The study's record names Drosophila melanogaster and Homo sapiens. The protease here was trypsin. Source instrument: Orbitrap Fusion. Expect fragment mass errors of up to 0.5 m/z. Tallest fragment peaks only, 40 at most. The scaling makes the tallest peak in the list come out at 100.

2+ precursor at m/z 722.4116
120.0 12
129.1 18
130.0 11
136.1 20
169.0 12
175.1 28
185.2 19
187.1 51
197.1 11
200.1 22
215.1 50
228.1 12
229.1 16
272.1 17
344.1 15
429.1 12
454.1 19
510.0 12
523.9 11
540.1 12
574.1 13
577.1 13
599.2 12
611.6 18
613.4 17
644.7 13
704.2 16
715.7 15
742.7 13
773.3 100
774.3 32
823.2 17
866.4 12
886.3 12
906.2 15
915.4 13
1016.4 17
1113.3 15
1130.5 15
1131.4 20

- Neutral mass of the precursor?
  It comes to 1442.809 Da, via (m/z − 1.00728) × 2.

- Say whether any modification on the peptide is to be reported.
  No, none.

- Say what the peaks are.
  175.1: y1
773.3: y7
886.3: y8
1130.5: y10
215.1: b2
429.1: b4
915.4: b8
228.1: y2-H2O
229.1: y2-NH3
197.1: b2-H2O
540.1: b5-H2O
187.1: a2
120.0: immonium F
774.3: y7 isotope

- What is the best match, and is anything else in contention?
  TLVDEIPFLAVAR (confident, 99%)